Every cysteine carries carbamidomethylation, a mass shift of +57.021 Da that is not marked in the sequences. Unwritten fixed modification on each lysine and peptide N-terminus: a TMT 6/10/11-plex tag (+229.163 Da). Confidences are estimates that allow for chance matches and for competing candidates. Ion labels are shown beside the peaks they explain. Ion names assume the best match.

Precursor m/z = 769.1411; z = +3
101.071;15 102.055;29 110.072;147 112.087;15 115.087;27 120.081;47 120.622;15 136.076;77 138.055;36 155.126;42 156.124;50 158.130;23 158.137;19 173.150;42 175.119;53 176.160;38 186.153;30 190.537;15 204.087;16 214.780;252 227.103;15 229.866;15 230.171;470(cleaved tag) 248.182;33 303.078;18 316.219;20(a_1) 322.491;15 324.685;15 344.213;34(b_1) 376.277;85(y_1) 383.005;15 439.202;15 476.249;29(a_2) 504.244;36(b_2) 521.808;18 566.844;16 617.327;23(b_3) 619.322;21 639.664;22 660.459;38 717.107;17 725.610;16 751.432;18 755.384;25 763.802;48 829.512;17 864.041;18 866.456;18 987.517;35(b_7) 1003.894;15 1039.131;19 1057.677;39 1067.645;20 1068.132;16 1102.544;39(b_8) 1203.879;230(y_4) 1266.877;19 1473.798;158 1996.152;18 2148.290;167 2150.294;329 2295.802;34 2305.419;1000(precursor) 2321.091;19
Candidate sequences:
#1 NCLALADDKKLK | 0.90
Modified residues: only the fixed ones
Calculated monoisotopic mass: 2304.4011 Da
Precursor error: +0.2 ppm
Cleavages seen: 6 of 11
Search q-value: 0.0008
Source protein: Core histone macro-H2A.1 (MACROH2A1, O75367)
Position in protein: 293-304
Observed mass: 2304.401 Da
Residues the ladder does not order: A4-D7, K9-L11

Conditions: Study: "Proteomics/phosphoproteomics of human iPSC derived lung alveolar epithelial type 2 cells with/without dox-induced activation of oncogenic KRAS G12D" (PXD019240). Sample: Homo sapiens. Cleaved with trypsin. Recorded on Q Exactive HF-X. The software merged each recognised isotope cluster into one peak at charge 1.